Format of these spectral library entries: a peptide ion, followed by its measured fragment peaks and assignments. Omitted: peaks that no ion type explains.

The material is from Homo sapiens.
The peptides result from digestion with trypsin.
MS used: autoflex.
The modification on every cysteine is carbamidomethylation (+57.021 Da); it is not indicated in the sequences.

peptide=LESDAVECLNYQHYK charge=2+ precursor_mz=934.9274
#1 403.145/30 ESDA internal
#2 427.178/34 b4-H2O
#3 445.196/30 b4
#4 558.264/29 y4-NH3
#5 575.294/58 y4
#6 615.294/100 b6
#7 677.317/37 y10 2+
#8 677.814/56 y10 2+ iso1
#9 712.835/37 y11 2+
#10 738.346/73 y5
#11 813.864/88 y13 2+
#12 852.392/92 y6
#13 904.367/31 b8
#14 925.924/31 prec-H2O 2+
#15 926.420/57 prec-NH3 2+
#16 965.482/36 y7
#17 1254.565/39 y9
Reliability: confident, 99%

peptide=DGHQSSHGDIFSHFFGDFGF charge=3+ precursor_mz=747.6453
#1 370.172/39 y3
#2 403.668/10 b8 2+
#3 461.176/20 b9 2+
#4 467.199/12 y4-H2O
#5 508.709/11 b10-H2O 2+
#6 517.714/39 b10 2+
#7 525.209/21 b5
#8 542.217/11 y5
#9 671.271/11 y6-H2O
#10 741.636/16 prec-H2O 3+
#11 815.362/15 y14 2+
#12 850.367/21 b15 2+
#13 878.867/29 b16 2+
#14 936.384/100 b17 2+
#15 1009.919/31 b18 2+
#16 1038.427/71 b19 2+
#17 1042.434/10 y9-H2O
Reliability: confident, 99%